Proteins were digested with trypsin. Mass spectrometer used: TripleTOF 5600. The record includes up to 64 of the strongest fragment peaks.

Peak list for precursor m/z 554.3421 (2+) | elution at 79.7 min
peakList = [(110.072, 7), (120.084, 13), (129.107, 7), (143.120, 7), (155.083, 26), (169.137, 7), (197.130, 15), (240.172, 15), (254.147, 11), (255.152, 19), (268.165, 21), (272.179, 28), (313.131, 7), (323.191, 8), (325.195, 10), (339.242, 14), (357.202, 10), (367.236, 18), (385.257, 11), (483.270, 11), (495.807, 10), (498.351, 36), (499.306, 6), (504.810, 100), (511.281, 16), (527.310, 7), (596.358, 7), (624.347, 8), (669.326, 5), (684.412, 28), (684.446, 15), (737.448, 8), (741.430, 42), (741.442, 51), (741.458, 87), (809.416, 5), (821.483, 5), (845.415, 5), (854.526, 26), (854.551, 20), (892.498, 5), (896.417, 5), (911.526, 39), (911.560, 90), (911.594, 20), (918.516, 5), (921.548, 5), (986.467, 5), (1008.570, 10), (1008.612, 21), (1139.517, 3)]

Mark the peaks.
504.810 -> y9^2+; 911.560 -> y8; 741.442 -> y6; 684.412 -> y5; 854.526 -> y7; 268.165 -> int PGI; 1008.612 -> y9; 367.236 -> b4; 197.130 -> b2; 339.242 -> a4; 254.147 -> b3; 385.257 -> y3; 169.137 -> a2

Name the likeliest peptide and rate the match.
VPGIGWLIPR - 0.99

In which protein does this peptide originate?
Cytochrome P450 (CHLRE_08g373100v5, A0A2K3DHB8), residues 276 to 285.

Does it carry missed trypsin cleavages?
The peptide contains none.

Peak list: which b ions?
b2, b3 and b4.